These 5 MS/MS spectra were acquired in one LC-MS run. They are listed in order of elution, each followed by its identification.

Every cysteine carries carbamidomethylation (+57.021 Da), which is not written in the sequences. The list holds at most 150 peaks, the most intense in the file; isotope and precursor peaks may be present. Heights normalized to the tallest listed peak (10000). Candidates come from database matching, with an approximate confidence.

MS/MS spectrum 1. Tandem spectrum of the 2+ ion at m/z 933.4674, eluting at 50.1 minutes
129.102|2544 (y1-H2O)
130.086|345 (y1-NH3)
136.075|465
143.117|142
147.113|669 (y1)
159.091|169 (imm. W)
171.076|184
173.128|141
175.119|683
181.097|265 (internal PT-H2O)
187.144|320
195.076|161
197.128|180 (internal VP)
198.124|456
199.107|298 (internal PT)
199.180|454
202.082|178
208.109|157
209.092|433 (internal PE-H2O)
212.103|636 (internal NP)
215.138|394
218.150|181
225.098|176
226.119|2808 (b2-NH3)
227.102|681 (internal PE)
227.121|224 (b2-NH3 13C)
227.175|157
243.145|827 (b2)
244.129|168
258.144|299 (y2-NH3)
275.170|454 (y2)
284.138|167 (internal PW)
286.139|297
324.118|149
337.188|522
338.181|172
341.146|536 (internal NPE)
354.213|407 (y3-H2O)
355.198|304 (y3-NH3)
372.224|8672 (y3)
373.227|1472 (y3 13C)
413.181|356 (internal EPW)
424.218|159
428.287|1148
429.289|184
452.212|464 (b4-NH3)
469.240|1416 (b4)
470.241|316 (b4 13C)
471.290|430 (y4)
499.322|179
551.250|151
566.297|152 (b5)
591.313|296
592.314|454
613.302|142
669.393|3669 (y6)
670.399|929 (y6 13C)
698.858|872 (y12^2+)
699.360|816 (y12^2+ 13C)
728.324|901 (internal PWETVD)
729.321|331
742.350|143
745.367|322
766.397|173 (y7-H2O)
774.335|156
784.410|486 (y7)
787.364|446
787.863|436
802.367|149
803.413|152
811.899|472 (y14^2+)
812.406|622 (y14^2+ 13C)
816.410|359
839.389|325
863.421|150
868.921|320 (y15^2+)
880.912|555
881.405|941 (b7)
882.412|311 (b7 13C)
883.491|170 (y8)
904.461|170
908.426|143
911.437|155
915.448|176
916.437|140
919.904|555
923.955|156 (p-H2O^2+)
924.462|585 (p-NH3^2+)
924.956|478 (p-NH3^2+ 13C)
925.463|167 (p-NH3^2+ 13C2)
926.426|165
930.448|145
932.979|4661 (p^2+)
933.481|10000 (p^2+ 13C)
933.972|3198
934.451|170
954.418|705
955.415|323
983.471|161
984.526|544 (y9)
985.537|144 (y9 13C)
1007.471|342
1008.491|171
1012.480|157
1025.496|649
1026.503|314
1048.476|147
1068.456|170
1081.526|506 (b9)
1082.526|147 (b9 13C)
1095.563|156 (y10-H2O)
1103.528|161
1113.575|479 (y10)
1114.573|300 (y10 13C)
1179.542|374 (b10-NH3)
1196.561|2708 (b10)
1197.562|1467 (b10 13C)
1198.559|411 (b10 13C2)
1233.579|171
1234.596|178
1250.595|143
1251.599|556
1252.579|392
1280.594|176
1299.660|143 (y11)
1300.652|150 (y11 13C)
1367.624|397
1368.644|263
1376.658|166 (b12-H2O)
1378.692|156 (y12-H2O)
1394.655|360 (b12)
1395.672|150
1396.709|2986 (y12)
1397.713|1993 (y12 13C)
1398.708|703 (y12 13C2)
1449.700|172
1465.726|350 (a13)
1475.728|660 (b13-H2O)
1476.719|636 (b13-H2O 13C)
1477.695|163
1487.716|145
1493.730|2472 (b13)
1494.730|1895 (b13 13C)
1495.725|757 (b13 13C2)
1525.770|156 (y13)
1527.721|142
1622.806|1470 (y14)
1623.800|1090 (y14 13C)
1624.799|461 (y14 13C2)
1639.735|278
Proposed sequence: KNPEPWETVDPTVPQK picked at isotope +1 - fairly confident, 90%
Mods: none; From protein: Normal mucosa of esophagus-specific gene 1 protein (NMES1, Q9C002)

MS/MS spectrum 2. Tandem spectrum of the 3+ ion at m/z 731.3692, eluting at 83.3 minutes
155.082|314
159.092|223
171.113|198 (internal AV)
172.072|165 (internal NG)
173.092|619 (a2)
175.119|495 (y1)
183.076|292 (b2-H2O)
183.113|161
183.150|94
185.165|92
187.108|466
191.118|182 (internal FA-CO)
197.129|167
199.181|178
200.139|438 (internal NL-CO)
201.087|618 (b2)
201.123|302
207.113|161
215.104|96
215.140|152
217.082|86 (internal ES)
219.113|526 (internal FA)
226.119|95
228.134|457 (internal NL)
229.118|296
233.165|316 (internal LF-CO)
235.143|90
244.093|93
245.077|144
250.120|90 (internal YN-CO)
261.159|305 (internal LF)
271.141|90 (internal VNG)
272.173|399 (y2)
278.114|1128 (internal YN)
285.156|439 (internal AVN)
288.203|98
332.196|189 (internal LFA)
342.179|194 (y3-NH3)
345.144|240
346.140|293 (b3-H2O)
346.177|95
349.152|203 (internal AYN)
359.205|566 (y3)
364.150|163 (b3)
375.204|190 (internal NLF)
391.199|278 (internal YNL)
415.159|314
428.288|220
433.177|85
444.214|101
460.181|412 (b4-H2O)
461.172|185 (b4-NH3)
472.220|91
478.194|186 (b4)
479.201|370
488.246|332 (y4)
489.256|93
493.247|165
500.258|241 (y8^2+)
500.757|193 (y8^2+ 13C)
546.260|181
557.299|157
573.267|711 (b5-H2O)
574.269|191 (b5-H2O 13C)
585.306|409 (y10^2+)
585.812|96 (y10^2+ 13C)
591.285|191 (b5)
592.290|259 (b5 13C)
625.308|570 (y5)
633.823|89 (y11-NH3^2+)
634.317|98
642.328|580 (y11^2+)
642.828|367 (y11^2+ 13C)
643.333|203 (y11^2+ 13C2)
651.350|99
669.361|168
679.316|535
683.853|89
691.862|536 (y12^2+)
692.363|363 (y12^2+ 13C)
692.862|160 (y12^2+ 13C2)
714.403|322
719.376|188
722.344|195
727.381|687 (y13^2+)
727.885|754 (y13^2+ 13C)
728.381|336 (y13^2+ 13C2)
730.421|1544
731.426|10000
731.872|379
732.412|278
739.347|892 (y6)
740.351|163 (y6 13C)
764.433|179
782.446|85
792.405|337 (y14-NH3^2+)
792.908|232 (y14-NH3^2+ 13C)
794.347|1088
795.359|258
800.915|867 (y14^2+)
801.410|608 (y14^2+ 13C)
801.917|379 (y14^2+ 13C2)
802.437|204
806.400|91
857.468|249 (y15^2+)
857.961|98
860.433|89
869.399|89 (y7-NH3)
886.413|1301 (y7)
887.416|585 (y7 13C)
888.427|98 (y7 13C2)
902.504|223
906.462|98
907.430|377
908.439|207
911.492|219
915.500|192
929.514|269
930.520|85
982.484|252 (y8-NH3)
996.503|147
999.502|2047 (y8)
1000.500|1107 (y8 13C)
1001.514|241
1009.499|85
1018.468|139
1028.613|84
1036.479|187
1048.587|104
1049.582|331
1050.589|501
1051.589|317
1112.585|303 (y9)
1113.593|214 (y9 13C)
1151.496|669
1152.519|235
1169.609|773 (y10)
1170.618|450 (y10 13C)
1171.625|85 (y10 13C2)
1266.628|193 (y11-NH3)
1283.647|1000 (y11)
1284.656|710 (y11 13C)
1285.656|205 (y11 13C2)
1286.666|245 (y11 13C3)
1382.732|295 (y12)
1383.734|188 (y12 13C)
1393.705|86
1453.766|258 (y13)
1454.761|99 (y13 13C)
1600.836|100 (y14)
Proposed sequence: EAYNLFAVNGILFNHESPR picked at isotope +1 - fairly confident, 90%
Mods: none; From protein: GDP-mannose 4,6 dehydratase (GMDS, O60547)

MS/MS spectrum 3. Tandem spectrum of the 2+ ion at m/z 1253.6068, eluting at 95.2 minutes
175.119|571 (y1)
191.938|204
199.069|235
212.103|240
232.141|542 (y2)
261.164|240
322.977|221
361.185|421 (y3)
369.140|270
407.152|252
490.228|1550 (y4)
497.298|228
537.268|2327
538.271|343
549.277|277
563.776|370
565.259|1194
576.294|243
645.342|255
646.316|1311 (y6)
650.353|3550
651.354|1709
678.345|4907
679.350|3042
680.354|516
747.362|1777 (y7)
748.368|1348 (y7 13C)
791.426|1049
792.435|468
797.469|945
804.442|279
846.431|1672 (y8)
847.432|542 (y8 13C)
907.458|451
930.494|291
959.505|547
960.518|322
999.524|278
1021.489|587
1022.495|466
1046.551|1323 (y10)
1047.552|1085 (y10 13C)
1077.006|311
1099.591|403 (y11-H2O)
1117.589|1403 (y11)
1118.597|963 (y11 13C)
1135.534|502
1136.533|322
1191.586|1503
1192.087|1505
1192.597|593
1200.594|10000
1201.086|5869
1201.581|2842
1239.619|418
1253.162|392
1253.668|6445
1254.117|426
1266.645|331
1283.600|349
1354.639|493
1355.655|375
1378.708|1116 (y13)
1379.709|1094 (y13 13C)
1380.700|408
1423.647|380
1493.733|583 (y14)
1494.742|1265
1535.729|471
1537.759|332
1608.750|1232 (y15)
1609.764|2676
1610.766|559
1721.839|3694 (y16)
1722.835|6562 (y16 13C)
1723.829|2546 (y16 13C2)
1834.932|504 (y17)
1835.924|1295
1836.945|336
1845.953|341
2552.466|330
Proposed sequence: (+42.01)-QAADMILLDDNFASIVTGVEEGR - confident, 99%
Mods: acetylation on the N-terminus

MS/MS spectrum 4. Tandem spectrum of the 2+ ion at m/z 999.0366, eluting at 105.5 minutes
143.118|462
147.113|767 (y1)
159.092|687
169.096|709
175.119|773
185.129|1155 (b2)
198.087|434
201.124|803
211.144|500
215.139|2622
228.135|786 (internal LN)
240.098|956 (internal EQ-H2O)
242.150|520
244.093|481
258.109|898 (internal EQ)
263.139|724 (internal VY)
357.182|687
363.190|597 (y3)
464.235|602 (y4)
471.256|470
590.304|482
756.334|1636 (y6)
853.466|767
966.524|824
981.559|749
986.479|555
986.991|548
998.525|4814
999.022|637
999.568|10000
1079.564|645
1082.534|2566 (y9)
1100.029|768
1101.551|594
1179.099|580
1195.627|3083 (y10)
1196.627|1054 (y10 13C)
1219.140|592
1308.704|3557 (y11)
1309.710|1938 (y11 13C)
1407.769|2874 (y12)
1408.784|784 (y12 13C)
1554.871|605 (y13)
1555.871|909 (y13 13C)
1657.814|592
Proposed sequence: LAEQFVLLNLVYETTDK picked at isotope +1 - fairly confident, 90%
Mods: none; From protein: Anterior gradient protein 2 homolog (AGR2, O95994)

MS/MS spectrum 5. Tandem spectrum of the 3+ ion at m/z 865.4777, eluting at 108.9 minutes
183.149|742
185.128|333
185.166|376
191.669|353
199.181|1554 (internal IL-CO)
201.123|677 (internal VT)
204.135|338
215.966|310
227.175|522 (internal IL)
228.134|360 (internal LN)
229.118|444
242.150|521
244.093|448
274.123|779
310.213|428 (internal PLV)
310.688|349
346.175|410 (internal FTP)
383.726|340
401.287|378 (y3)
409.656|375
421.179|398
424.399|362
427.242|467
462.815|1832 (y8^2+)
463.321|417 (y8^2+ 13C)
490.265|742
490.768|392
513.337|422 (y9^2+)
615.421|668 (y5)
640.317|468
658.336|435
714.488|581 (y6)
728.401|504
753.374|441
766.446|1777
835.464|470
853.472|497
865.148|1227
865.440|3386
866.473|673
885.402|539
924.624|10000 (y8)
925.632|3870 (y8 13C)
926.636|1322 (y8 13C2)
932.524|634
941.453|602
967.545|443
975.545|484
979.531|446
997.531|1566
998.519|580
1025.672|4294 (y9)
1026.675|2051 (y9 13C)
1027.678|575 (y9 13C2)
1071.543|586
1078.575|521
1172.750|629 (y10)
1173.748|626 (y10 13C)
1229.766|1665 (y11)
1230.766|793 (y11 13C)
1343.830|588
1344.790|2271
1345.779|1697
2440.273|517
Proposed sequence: (+43.01)-M(+15.99)ILNLTQSSGFNGFTPLVTLLLR - fairly confident, 90%
Mods: carbamylation on the N-terminus and oxidation on M1; From protein: E3 ubiquitin-protein ligase HUWE1 (HUWE1, Q7Z6Z7)

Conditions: Taxon: Homo sapiens. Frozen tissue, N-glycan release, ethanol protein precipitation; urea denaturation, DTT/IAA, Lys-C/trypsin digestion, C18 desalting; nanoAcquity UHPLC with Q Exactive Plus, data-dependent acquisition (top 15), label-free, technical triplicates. Experimental condition: material: lung tissue; clinical group: lung adenocarcinoma tumor; method: nanoLC-MS/MS, Q Exactive Plus, data-dependent, label-free. The peptides result from digestion with trypsin. Fragmentation was done with HCD.